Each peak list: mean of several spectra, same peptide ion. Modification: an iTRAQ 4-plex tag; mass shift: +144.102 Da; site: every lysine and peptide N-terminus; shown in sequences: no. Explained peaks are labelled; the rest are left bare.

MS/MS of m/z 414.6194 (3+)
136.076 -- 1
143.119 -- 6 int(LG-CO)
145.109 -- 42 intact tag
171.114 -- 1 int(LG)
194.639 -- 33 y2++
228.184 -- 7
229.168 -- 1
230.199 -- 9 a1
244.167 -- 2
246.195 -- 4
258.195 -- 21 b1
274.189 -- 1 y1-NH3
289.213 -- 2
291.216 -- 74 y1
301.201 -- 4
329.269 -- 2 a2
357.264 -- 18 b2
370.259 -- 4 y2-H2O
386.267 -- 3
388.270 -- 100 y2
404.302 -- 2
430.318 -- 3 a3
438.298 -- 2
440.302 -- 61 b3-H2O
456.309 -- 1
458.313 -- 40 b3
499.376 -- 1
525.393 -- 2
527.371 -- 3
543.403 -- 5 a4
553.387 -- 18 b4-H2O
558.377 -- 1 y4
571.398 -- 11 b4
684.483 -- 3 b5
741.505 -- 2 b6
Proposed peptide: IVTILGIPK (99%)
Modified residues: only the fixed ones; Elemental formula: C54[13C]6H108N12[15N]2O13; Explained intensity: 93%; Residues the ladder does not order: none

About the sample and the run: The sample was obtained from Plasmodium falciparum. Fragmentation type: HCD.